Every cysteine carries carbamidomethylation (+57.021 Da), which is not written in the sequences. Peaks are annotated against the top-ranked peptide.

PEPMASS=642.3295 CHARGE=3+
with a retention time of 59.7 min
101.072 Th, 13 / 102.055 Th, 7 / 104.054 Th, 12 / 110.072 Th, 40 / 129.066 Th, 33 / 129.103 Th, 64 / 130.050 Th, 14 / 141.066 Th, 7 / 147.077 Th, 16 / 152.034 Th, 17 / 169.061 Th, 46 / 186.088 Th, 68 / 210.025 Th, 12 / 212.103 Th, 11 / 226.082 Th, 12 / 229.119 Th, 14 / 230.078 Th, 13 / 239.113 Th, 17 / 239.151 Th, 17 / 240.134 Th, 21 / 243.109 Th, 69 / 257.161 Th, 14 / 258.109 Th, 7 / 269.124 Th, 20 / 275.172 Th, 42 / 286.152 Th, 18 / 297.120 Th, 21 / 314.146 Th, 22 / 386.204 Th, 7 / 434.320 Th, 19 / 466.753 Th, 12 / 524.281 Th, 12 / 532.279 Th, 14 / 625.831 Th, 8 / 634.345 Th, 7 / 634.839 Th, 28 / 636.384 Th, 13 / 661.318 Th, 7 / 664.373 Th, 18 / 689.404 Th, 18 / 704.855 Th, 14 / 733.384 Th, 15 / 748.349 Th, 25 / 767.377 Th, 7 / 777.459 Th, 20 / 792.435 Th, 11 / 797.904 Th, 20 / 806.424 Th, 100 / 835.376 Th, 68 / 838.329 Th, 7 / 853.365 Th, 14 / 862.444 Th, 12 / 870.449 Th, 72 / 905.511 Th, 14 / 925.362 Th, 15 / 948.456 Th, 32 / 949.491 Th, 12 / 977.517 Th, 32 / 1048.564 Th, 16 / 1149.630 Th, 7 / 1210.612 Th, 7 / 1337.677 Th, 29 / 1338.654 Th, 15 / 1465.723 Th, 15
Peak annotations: 147.077 y1, 275.172 y2, 532.279 y4, 661.318 y5, 748.349 y6, 835.376 y7, 948.456 y8, 806.424 y14 2+, 870.449 y16 2+, 186.088 b2, 243.109 b3, 314.146 b4, 767.377 b8, 977.517 b10, 129.066 y1-H2O, 130.050 y1-NH3, 257.161 y2-H2O, 386.204 y3-NH3, 797.904 y14-NH3 2+, 169.061 b2-NH3, 226.082 b3-NH3, 297.120 b4-NH3, 286.152 a4, 240.134 internal APA, 258.109 internal EQ, 101.072 imm(Q), 102.055 imm(E)
Shortlist: {"GQGAPAREPIISSEEQKQ": "almost certain, 99%"}
Formula: C80H133N25O30
Monoisotopic mass: 1923.9650 Da
Precursor error: +0.9 ppm
Matched intensity: 57%
Protein match: Cilia- and flagella-associated protein 298 (CFAP298, P57076)
Organism: Homo sapiens
Observed mass: 1923.967 Da
Order taken from the database: G1-Q2, P5-E8, P9-I10, E15-Q16

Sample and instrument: Source species: Homo sapiens. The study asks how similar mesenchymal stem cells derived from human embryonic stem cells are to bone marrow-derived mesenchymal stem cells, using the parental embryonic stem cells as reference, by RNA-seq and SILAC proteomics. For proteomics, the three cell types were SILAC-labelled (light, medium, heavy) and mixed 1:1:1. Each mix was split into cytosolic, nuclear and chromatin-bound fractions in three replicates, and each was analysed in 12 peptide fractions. Recorded for this sample: material: cultured cells; method: SILAC triplex (light, medium, heavy), Q Exactive HCD DDA; mixed cell types: embryonic stem cells, embryonic stem cell-derived MSC, bone marrow-derived MSC; extract: nuclear protein fraction; fraction: 3. Fragmentation technique: HCD.